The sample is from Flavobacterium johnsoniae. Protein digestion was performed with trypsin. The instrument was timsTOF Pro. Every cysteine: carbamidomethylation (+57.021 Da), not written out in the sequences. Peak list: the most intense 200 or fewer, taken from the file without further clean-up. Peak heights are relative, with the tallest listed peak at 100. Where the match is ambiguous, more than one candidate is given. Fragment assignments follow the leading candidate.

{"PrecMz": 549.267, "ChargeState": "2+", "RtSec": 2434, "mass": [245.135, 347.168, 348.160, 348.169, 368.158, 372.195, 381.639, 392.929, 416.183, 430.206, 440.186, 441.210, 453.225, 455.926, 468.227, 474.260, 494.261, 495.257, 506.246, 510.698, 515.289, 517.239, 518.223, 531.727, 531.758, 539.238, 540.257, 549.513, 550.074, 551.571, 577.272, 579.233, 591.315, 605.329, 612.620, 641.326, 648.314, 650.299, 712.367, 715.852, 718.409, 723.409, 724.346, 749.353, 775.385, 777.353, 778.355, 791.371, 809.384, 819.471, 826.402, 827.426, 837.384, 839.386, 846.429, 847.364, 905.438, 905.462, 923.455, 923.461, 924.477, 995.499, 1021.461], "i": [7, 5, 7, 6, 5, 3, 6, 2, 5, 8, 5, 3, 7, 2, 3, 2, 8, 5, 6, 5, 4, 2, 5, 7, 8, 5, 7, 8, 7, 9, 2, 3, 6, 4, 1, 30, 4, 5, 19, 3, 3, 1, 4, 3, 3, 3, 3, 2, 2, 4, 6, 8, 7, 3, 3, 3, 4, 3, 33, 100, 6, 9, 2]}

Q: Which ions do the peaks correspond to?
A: 494.261 y4, 641.326 y5 +F, 712.367 y6 +A, 826.402 y7 +N, 923.461 y8 +P, 348.169 y6-NH3(2+), 809.384 y7-NH3, 453.225 y8-H2O(2+), 368.158 b4-H2O, 540.257 precursor-H2O(2+), 430.206 int(PNAF), 648.314 int(PNAFFA)

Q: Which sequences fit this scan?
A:
1) SSPNAFFAEK | confident

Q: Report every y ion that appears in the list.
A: y4, y5, y6, y7 and y8.

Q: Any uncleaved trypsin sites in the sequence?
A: The peptide contains none.

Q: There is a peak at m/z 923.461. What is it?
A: Peak m/z 923.461 -> y8: the last 8 residues (PNAFFAEK), charge 1+.

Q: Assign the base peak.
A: The ion y8 gives the peak at m/z 923.461; it corresponds to the last 8 residues (PNAFFAEK), charge 1+.